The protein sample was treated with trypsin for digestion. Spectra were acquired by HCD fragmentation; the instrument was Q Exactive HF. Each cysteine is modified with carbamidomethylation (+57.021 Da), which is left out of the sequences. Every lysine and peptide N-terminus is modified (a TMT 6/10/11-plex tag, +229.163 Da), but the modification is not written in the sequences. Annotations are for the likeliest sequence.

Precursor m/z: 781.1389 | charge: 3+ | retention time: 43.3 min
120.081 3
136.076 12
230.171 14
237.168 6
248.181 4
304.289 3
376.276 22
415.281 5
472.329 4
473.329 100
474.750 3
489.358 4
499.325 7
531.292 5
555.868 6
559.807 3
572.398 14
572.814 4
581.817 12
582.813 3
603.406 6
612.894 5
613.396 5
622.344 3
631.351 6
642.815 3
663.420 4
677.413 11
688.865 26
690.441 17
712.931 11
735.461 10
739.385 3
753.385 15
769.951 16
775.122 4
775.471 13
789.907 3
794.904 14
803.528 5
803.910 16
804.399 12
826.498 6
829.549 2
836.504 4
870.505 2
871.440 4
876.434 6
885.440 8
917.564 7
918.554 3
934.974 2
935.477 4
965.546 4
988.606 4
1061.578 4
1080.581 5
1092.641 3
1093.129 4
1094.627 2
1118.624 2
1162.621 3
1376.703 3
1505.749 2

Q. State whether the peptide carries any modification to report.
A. Modifications to report: none.

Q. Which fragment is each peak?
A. 230.171 [cleaved tag] | 376.276 [y1] | 415.281 [b3^2] | 472.329 [y2-NH3] | 489.358 [y2] | 499.325 [b5^2] | 555.868 [b6^2] | 603.406 [y3] | 612.894 [b7^2] | 613.396 [b7^2 iso1] | 677.413 [b8^2] | 690.441 [y4] | 712.931 [b9^2] | 769.951 [b10^2] | 775.122 [parent-H2O^3] | 775.471 [parent-NH3^3] | 803.528 [y5] | 826.498 [b11^2] | 829.549 [b3] | 917.564 [y6] | 988.606 [y7]

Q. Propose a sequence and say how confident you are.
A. LKEPALNEANLSNLK
Est. probability: 99%
Other contenders: n/a

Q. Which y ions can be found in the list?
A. y1, y2, y3, y4, y5, y6 and y7.

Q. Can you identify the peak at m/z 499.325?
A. Ion b5^2 is the peak at m/z 499.325: the first 5 residues (LKEPA), charge 2+.